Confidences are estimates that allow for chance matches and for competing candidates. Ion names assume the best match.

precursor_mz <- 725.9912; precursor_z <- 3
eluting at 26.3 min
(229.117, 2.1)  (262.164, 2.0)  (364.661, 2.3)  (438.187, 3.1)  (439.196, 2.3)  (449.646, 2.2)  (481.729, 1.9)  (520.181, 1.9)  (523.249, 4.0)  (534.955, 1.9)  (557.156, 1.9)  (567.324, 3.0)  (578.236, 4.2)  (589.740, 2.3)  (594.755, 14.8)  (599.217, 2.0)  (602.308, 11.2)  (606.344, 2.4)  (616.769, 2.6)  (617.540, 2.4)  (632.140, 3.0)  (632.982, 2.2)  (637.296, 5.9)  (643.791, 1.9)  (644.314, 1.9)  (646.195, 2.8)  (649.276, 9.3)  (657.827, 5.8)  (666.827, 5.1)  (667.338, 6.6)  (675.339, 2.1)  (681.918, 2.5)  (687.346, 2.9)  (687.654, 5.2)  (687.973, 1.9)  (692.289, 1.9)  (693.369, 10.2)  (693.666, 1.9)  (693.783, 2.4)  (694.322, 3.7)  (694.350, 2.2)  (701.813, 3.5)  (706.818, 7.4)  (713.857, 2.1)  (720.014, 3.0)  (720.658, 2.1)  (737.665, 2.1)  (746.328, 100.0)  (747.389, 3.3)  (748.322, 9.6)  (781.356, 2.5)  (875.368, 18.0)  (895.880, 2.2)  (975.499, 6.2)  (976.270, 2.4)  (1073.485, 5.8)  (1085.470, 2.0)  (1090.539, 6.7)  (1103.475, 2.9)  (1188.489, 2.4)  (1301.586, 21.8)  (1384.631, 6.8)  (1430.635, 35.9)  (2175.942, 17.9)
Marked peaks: 229.117 int(DL), 364.661 y7-H2O++, 438.187 y8++, 567.324 b5, 578.236 y5, 594.755 b11++, 602.308 b12-H3PO4++, 606.344 b6-H2O, 649.276 y6, 666.827 b13-H3PO4++, 693.369 b7-H3PO4, 706.818 b13-H2O++, 746.328 y7, 875.368 y8, 975.499 b10-H3PO4, 1073.485 b10, 1085.470 y10-H2O, 1090.539 b11-H3PO4, 1103.475 y10, 1188.489 b11, 1301.586 b12, 1430.635 b13, 2175.942 p
Ranked matches:
1. RPLEAGS(+79.97)PGQDLEPAC(+57.02)DGAR	90%
Modifications: phosphorylation on S7 and carbamidomethylation on C16 | Formula: C85H139N28O35PS | Intensity explained: 70% | Cleavages seen: 7 of 19 | Protein match: Fibrosin-1-like protein (FBRSL1, Q9HCM7) | Species: Homo sapiens | Neutral mass: 2174.952 Da

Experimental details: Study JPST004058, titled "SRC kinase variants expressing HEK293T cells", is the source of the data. Sample organism: Homo sapiens. Sample details: strain: HEK293T; material: cell lysate; extract: TiO2 phosphopeptide enrichment. The digest was prepared with trypsin.